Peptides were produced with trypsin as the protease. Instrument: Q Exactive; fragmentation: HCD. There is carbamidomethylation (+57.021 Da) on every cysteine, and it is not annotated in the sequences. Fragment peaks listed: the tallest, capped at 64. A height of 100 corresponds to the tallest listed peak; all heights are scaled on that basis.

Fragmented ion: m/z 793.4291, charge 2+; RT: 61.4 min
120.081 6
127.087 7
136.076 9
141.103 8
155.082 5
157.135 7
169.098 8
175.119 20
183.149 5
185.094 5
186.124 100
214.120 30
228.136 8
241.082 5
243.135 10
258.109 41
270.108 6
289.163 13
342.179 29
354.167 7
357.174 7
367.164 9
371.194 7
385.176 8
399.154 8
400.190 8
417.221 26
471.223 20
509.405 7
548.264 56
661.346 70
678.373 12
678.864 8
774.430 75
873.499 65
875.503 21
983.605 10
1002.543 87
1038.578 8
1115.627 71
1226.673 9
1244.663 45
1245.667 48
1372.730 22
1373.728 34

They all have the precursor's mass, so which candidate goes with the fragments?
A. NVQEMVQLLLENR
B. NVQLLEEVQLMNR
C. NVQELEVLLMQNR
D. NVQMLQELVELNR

Select C (NVQELEVLLMQNR). Matched b and y ions per candidate: 8 for A, 7 for B, 15 for C and 6 for D.

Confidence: 99%
Fragment ions: y1 175.119, a2 186.124, b2 214.120, internal-VQ 228.136, internal-EL 243.135, internal-QE 258.109, y2 289.163, b3 342.179, internal-QEL 371.194, y3-NH3 400.190, y3 417.221, b4 471.223, y4 548.264, y5 661.346, y6 774.430, y7 873.499, y8 1002.543, b9 1038.578, y9 1115.627, y10-H2O 1226.673, y10 1244.663, y10+i 1245.667, y11 1372.730, y11+i 1373.728